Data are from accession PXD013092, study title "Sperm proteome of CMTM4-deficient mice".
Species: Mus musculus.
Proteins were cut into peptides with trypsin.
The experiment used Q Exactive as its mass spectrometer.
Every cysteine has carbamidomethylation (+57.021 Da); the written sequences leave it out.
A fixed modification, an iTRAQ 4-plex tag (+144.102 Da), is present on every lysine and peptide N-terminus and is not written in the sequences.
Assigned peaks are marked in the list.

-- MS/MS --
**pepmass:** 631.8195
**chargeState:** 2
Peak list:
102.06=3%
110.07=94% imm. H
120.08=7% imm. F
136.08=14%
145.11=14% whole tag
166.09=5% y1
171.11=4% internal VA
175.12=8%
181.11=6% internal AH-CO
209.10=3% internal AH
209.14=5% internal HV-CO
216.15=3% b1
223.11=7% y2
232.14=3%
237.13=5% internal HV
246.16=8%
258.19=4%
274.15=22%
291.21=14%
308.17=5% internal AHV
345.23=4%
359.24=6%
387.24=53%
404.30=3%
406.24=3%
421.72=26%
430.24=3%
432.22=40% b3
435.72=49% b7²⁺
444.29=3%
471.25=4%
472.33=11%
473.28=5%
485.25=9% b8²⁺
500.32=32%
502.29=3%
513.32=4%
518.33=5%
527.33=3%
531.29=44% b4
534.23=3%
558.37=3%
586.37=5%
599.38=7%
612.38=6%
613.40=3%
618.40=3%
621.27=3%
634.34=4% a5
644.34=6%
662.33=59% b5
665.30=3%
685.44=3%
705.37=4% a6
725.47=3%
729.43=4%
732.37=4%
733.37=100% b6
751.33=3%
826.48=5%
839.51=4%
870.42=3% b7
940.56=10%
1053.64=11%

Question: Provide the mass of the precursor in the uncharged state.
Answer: Neutral mass = 2 × (m/z − 1.00728) = 1261.624 Da.

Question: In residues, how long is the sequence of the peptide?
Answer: The peptide has 11 residues.

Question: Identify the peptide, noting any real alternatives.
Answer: ATDVMAHVAGF - high

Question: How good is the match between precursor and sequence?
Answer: That is an error of -0.2 ppm, since the calculated m/z is 631.8196.

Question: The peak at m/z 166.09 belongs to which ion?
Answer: m/z 166.09 is assigned as y1, that is, the last residue (F), charge 1+.